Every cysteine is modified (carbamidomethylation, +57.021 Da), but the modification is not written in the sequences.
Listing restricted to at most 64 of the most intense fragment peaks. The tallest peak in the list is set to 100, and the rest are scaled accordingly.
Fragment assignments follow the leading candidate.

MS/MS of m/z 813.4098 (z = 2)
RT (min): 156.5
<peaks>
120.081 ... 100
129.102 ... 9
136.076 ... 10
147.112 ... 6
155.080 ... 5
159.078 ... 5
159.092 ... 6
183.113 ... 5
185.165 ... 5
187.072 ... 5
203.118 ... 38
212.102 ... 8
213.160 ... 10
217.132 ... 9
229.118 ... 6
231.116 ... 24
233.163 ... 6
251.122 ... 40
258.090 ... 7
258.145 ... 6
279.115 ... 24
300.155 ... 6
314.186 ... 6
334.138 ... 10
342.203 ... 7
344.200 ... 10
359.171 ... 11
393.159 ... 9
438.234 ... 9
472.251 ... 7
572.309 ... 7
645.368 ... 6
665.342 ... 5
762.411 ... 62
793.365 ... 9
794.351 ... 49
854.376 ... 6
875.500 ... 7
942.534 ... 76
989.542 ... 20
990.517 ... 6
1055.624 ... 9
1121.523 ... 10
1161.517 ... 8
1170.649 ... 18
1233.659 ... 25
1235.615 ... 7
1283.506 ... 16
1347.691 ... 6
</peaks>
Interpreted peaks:
120.081: imm. F
129.102: y1-H2O
136.076: imm. Y
147.112: y1
212.102: NP internal
251.122: a2
258.145: y2-NH3
279.115: b2
359.171: NPF internal
393.159: b3
438.234: y3
472.251: PFNL internal
762.411: y6
875.500: y7
989.542: y8
1233.659: y10
1347.691: y11
Candidate: FMNPFNLPNLYQK
Confidence: 99%
Chemical formula: C77H112N18O19S; Error: -1.3 ppm; Explained intensity: 47%; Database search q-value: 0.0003; Precursor neutral mass: 1624.805 Da; Order not fixed by the main ion series: F1-M2, P4-F5, P8-L10, Y11-Q12

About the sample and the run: Sampled organism(s): Mus musculus. Sample conditions: material: whole brain lysate immunoprecipitate; treatment: anti-Gαo IP, GDP; dose: 100 µM nucleotide; extract: gel plug in-gel tryptic digest. The digesting enzyme was trypsin. Acquisition was done on Q Exactive Plus.